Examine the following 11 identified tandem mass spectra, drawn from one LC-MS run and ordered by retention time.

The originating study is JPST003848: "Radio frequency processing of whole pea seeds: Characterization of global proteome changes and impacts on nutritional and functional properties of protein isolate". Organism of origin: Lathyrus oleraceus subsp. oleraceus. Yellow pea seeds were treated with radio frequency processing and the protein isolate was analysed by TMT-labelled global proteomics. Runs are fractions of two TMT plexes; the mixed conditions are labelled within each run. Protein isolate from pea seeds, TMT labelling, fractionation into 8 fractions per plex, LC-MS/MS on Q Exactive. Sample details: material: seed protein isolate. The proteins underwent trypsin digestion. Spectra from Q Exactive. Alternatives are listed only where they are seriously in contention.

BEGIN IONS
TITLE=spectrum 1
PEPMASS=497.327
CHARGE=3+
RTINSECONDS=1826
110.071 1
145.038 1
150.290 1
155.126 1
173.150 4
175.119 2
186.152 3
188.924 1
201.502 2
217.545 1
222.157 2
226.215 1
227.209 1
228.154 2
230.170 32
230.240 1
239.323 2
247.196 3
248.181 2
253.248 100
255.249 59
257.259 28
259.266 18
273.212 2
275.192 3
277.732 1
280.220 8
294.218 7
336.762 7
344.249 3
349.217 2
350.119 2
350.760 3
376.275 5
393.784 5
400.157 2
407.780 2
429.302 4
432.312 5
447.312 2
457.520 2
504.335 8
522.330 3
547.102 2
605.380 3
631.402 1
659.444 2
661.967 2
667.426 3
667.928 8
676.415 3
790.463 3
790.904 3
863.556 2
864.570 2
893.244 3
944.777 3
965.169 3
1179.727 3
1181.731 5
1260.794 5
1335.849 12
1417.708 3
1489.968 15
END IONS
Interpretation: [TMT6plex]-K[TMT6plex]INATGAK[TMT6plex]
Probability correct: 0.90
Alternatives: nothing close
Labelled peaks:
ion	m/z
tag ion	230.170
b1^2	294.218
b2^2	350.760
y1	376.275
b3^2	407.780
y2-18	429.302
y2	447.312
y3	504.335
b6^2	522.330
y4	605.380
y5	676.415
y6	790.463
precursor	1489.968

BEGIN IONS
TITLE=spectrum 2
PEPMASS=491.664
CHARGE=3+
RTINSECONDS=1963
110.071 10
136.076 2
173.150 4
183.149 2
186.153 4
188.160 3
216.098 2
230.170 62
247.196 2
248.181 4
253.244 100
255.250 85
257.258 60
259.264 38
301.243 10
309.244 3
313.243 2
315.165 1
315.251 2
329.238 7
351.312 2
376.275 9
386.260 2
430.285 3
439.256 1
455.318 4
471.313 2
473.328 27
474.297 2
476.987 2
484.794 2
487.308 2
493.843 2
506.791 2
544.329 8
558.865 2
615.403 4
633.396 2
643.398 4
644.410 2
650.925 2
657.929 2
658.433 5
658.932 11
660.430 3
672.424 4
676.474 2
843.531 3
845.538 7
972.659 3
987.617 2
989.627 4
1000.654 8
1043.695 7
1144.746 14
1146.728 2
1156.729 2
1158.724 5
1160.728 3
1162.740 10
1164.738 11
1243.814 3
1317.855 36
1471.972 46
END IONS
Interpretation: [TMT6plex]-VTGGVK[TMT6plex]PK[TMT6plex]
Probability correct: 0.90
Alternatives: nothing close
Labelled peaks:
ion	m/z
tag ion	230.170
a1	301.243
b1	329.238
y1	376.275
b2	430.285
y2-18	455.318
y2	473.328
b3	487.308
y5^2	493.843
b4	544.329
a5	615.403
b5	643.398
a6	972.659
b6	1000.654
y6	1043.695
y7	1144.746

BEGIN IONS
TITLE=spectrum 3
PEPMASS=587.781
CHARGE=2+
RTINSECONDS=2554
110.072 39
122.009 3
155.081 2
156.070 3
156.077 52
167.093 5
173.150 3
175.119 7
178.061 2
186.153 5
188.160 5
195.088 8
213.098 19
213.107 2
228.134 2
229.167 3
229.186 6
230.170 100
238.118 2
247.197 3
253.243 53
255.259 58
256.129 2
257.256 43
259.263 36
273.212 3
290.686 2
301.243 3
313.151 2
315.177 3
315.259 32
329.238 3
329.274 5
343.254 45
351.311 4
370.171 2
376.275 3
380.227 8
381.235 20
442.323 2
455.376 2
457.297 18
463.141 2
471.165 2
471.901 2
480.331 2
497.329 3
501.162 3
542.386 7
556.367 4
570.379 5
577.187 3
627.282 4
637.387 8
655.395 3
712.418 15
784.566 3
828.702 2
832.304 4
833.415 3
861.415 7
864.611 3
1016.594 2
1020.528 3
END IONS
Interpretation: [+229.1629]-LPGTGGC[+45.9877]TGH
Probability correct: 0.90
Alternatives: nothing close
Labelled peaks:
ion	m/z
imm. H	110.072
y1	156.077
y2-18	195.088
y2	213.098
tag ion	230.170
internal PGT-18	238.118
internal PGT	256.129
internal PGTG	313.151
a1	315.259
b1	343.254
internal PGTGG	370.171
y4	463.141
b3	497.329
y6	577.187
b5-18	637.387
b5	655.395
b6	712.418
y9	832.304
a7	833.415
b7	861.415

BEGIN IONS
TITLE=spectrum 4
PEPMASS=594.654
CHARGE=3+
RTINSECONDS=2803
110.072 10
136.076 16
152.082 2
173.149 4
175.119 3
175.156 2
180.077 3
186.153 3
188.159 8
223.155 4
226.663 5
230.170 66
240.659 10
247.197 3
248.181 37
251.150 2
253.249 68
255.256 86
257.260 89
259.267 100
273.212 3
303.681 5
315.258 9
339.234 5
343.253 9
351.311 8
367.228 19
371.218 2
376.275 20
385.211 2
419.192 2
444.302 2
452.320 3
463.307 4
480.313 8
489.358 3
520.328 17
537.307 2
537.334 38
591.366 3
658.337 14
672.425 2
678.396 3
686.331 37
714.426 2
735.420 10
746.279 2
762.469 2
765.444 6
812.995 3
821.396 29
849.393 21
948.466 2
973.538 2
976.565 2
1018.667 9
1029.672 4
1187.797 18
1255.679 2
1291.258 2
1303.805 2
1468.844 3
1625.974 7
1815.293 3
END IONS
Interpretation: [+229.1629]-LHGC[+45.9877]YVVGSAGSK[+229.1629]
Probability correct: 0.90
Alternatives: nothing close
Labelled peaks:
ion	m/z
imm. H	110.072
imm. Y	136.076
y2-18^2	223.155
tag ion	230.170
b2^2	240.659
a1	315.258
b1	343.253
y1	376.275
a2	452.320
y2	463.307
b2	480.313
y3	520.328
b3	537.334
y4	591.366
a4	658.337
y5	678.396
b4	686.331
y6	735.420
a5	821.396
b5	849.393
b6	948.466

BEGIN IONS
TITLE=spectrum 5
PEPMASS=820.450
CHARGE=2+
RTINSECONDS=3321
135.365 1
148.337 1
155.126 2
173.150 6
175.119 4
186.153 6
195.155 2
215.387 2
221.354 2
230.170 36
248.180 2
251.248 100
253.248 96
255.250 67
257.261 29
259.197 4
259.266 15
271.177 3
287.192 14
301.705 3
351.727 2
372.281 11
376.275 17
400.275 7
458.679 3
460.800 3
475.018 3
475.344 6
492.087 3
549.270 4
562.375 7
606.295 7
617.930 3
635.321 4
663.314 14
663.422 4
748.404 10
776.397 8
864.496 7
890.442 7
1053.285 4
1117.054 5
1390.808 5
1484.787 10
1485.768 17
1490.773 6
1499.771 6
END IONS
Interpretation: [+229.1629]-GLC[+45.9877]GGINSTSVK[+229.1629]
Probability correct: 0.90
Alternatives: nothing close
Labelled peaks:
ion	m/z
tag ion	230.170
a1	259.197
b1	287.192
a2	372.281
y1	376.275
b2	400.275
y2	475.344
b3	549.270
y3	562.375
b4	606.295
a5	635.321
b5	663.314
y4	663.422
a6	748.404
b6	776.397
y6	864.496
b7	890.442

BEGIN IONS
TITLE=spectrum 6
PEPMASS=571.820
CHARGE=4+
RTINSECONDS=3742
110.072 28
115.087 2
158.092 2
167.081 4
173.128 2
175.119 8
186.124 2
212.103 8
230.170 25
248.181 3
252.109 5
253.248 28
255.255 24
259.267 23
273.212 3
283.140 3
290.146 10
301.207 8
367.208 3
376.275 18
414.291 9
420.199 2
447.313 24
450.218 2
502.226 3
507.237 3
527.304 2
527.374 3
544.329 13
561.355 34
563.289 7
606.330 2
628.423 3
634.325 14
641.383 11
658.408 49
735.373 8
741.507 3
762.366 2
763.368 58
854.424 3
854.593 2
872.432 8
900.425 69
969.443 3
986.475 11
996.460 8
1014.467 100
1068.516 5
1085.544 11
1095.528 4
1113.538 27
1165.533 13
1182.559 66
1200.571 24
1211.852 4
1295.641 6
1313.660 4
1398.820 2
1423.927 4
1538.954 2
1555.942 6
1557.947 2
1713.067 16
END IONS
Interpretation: [+229.1629]-ALC[+45.9877]AEHNVSLLTVPNAK[+229.1629]
Probability correct: 0.90
Alternatives: nothing close
Labelled peaks:
ion	m/z
imm. H	110.072
internal PN	212.103
tag ion	230.170
internal HN	252.109
a1	273.212
internal PNA	283.140
b1	301.207
y1	376.275
b2	414.291
y2	447.313
y3-17	544.329
y3	561.355
b3	563.289
a4	606.330
b4	634.325
y4-17	641.383
y4	658.408
a5	735.373
b5	763.368
a6	872.432
b6	900.425
a7	986.475
b7-18	996.460
b7	1014.467
a8	1085.544
b8-18	1095.528
b8	1113.538
b9-18	1182.559
b9	1200.571
b10-18	1295.641
b10	1313.660

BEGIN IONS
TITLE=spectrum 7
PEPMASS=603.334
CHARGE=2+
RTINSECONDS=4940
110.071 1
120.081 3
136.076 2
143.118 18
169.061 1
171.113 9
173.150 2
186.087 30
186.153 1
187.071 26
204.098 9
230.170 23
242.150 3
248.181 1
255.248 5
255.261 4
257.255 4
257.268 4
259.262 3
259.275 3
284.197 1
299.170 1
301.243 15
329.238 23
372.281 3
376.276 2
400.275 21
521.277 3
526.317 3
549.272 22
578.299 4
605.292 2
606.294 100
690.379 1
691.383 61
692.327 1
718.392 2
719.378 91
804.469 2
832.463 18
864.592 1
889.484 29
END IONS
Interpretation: [+229.1629]-VAC[+45.9877]GIIGLQG
Probability correct: 0.90
Alternatives: nothing close
Labelled peaks:
ion	m/z
internal GI-28	143.118
internal GI	171.113
y2-18	186.087
y2-17	187.071
y2	204.098
tag ion	230.170
internal LQ	242.150
internal GII	284.197
y3-18	299.170
a1	301.243
b1	329.238
a2	372.281
b2	400.275
a3	521.277
b3	549.272
a4	578.299
b4	606.294
a5	691.383
b5	719.378
a6	804.469
b6	832.463
b7	889.484

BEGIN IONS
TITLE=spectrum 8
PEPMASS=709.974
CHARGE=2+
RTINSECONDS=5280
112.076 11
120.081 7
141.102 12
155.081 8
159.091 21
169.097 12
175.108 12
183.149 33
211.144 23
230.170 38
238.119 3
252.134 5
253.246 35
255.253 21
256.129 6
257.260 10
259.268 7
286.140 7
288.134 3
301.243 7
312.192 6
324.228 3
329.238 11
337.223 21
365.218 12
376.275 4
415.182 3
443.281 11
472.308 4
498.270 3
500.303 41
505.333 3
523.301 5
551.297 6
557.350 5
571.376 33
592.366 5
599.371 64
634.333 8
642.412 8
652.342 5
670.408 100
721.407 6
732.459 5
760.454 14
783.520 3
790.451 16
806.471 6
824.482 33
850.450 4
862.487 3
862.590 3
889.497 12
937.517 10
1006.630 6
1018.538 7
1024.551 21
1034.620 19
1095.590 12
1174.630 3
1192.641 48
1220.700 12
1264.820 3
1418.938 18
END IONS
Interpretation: [TMT6plex]-VIDLLLFK[TMT6plex]
Probability correct: 0.90
Alternatives: nothing close
Labelled peaks:
ion	m/z
imm. F	120.081
tag ion	230.170
a1	301.243
b1	329.238
y1	376.275
y2-18	505.333
b3	557.350
b5	783.520
y5	862.590
precursor	1418.938

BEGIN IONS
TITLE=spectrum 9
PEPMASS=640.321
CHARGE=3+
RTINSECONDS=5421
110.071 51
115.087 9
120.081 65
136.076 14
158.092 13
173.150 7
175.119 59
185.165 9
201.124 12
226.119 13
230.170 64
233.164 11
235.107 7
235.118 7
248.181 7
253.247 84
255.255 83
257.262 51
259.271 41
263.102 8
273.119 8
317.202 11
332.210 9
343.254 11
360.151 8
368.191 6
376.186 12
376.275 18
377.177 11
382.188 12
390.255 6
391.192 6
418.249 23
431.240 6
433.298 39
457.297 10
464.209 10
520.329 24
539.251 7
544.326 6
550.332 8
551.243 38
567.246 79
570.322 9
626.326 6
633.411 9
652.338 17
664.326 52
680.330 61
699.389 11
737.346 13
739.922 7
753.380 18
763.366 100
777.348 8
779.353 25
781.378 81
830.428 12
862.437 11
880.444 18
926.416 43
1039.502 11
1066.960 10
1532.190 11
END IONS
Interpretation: [+229.1629]-STC[+45.9877]LTVLFDLSSSDR
Probability correct: 0.90
Alternatives: nothing close
Labelled peaks:
ion	m/z
imm. F	120.081
y1-17	158.092
y1	175.119
internal TV	201.124
tag ion	230.170
internal FD-28	235.107
internal FD	263.102
y2-17	273.119
b1	317.202
y3-17	360.151
internal LFD	376.186
y3	377.177
a2	390.255
b2	418.249
y4	464.209
a3	539.251
y5	551.243
b3	567.246
a4	652.338
y6	664.326
b4	680.330
a5	753.380
b5-18	763.366
y7	779.353
b5	781.378
b6-18	862.437
b6	880.444
y8	926.416
y9	1039.502

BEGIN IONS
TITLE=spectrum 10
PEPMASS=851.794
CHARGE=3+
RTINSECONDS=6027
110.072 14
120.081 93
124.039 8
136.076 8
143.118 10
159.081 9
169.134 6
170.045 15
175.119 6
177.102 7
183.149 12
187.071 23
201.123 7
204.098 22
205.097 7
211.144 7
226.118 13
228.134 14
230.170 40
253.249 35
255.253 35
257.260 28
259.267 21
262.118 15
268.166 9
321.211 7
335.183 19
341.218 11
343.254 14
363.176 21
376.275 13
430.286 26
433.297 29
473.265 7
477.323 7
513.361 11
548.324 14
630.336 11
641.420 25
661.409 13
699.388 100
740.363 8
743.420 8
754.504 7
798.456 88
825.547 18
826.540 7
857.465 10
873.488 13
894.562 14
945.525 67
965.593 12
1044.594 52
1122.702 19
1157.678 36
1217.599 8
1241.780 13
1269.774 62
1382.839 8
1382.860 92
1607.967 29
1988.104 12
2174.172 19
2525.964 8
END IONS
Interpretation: [+229.1629]-GIIQLASATLSALEESNC[+45.9877]TK[+229.1629]
Probability correct: 0.90
Alternatives: nothing close
Labelled peaks:
ion	m/z
tag ion	230.170
y1	376.275
y2	477.323
b3	513.361
b4	641.420
y4	740.363
b5	754.504
b6	825.547
b7-18	894.562
b8-18	965.593

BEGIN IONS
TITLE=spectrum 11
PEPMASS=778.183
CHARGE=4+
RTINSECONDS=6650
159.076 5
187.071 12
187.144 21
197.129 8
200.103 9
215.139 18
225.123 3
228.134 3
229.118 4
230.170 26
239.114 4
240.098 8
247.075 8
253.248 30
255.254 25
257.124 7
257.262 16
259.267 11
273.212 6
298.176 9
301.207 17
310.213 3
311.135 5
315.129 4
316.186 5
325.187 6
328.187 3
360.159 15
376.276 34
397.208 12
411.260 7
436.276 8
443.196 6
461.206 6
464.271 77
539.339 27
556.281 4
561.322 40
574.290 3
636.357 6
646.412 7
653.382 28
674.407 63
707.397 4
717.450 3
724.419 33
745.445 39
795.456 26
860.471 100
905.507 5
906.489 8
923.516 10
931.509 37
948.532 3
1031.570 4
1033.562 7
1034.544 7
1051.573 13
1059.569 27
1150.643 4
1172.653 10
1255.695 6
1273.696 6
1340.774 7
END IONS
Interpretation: [TMT6plex]-AYPLADAQLTITIMDLVQQAANYK[TMT6plex]
Probability correct: 0.99
Alternatives: nothing close
Labelled peaks:
ion	m/z
internal AD-28	159.076
internal AD	187.071
internal LT-28	187.144
internal LT-18	197.129
internal AQ	200.103
internal LT	215.139
internal VQ	228.134
internal DL	229.118
tag ion	230.170
internal MD	247.075
internal QQ	257.124
a1	273.212
internal TIT-18	298.176
b1	301.207
internal DAQ	315.129
internal TIT	316.186
internal DLV	328.187
internal IMD	360.159
y1	376.276
internal PLAD	397.208
a2	436.276
internal TIMD	461.206
b2	464.271
y2	539.339
b3	561.322
y3-17	636.357
a4	646.412
y3	653.382
b4	674.407
y4-17	707.397
a5	717.450
y4	724.419
b5	745.445
y5	795.456
b6	860.471
y6-17	906.489
y6	923.516
b7	931.509
a8	1031.570
y7-17	1034.544
y7	1051.573
b8	1059.569
y8	1150.643
b9	1172.653
b10-18	1255.695
b10	1273.696